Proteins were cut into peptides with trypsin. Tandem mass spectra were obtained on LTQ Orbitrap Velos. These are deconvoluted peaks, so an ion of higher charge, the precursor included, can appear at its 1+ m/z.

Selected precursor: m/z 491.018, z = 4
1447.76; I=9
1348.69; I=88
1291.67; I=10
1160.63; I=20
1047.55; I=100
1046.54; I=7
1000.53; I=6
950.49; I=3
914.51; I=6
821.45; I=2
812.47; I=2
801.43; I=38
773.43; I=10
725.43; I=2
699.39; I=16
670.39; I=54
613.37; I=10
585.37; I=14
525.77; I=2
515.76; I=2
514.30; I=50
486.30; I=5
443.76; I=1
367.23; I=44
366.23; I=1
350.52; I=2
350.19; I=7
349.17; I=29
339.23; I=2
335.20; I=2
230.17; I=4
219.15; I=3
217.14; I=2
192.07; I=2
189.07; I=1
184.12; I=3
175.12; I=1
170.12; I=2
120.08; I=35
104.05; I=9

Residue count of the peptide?
It contains 12 residues.

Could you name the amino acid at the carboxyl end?
Arginine [R].

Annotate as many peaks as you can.
  104.05 Imm-M
  120.08 Imm-F
  175.12 y1
  184.12 b1++
  189.07 GM internal
  230.17 intact tag
  339.23 a1
  349.17 y2
  367.23 b1
  486.30 a2
  514.30 b2
  515.76 y6-NH3++
  585.37 a3
  613.37 b3
  670.39 b4
  699.39 PEK[TMT6plex]D internal
  773.43 a5
  801.43 b5
  821.45 y4
  914.51 b6
  950.49 y5
  1047.55 y6
  1160.63 y7
  1291.67 y8
  1348.69 y9
  1447.76 y10

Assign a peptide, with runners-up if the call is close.
[TMT6plex]-HFVGMLPEK[TMT6plex]DC[Propionamide]R (0.99)

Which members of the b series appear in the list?
b1, b2, b3, b4, b5 and b6.

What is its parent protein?
Destrin (Dstn, Q9R0P5), residues 70 to 81.